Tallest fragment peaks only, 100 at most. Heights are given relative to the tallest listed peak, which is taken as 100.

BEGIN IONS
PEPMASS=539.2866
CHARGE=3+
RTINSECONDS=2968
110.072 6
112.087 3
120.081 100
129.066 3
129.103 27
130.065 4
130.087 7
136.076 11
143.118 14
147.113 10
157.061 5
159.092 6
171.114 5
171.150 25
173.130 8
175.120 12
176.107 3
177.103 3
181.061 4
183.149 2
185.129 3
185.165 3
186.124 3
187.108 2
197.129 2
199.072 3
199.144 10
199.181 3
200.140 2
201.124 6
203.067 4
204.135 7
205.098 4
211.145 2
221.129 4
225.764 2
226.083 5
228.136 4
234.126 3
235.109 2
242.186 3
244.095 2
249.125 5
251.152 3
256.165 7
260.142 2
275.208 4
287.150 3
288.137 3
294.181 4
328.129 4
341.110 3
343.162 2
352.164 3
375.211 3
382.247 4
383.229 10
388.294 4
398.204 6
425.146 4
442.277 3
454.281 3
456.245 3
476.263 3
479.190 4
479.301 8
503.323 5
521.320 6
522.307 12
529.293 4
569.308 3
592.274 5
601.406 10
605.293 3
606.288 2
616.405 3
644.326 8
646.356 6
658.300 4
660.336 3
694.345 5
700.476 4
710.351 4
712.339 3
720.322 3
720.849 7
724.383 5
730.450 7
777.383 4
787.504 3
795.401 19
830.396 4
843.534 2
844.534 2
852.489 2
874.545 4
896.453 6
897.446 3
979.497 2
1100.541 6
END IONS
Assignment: VVGIFGFTPEDHIGK
Confidence: almost certain, 99%
PTMs: none
Precursor error: -1.6 ppm
Explained intensity: 44%
Backbone bonds with an ion: 9 of 14
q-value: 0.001
Neutral mass: 1614.838 Da
Peaks accounted for: imm(H) (110.07) | imm(F) (120.08) | y1-H2O+ (129.10) | y1-NH3+ (130.09) | y1+ (147.11) | a2+ (171.15) | y2-H2O+ (186.12) | y2-NH3+ (187.11) | b2+ (199.14) | y2+ (204.14) | b3+ (256.17) | internal FGF (352.16) | y7++ (398.20) | y4+ (454.28) | internal PEDH (479.19) | y5+ (569.31) | internal PEDHI (592.27) | y7-H2O+ (777.38) | y7+ (795.40) | y8+ (896.45) | y10+ (1100.54)

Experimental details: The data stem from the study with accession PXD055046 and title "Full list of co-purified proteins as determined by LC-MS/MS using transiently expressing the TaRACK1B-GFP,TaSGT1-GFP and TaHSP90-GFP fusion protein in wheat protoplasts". Sample: Triticum aestivum. Experimental condition: material: protoplasts; genotype: transient expression of TaSGT1-GFP; treatment: bait TaSGT1-GFP; time: 16 h after transfection; extract: immunoprecipitation eluate. The enzyme used for digestion was trypsin. Fragmented by HCD.